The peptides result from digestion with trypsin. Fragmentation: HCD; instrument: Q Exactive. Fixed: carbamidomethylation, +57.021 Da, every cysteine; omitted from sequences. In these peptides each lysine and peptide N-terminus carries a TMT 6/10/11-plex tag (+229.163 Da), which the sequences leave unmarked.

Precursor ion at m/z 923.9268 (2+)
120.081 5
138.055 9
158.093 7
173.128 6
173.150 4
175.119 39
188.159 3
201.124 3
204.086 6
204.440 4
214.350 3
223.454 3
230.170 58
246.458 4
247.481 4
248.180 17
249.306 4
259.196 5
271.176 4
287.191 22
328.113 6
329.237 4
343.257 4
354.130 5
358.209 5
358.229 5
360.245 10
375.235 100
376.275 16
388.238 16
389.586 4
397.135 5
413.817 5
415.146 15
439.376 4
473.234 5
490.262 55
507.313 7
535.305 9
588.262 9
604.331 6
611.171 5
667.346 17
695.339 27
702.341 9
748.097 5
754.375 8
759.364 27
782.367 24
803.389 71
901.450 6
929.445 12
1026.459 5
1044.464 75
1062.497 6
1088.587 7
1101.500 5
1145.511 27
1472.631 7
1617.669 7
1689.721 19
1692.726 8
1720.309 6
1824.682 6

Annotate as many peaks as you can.
120.081 imm F | 158.093 y1-NH3 | 173.128 SI-CO internal | 175.119 y1 | 201.124 SI internal | 230.170 cleaved tag | 259.196 a1 | 271.176 y2-NH3 | 287.191 b1 | 328.113 PDD internal | 358.209 y3-NH3 | 360.245 a2 | 375.235 y3 | 388.238 b2 | 415.146 PDDS internal | 473.234 y4-NH3 | 490.262 y4 | 507.313 a3 | 535.305 b3 | 588.262 y5-NH3 | 667.346 a4 | 695.339 b4 | 702.341 y6 | 754.375 a5 | 782.367 b5 | 803.389 y7 | 929.445 b6 | 1026.459 b7-H2O | 1044.464 b7 | 1145.511 b8 | 1472.631 b11

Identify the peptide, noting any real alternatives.
GTFCSFDTPDDSIR
Posterior probability: 99%
Also possible: none found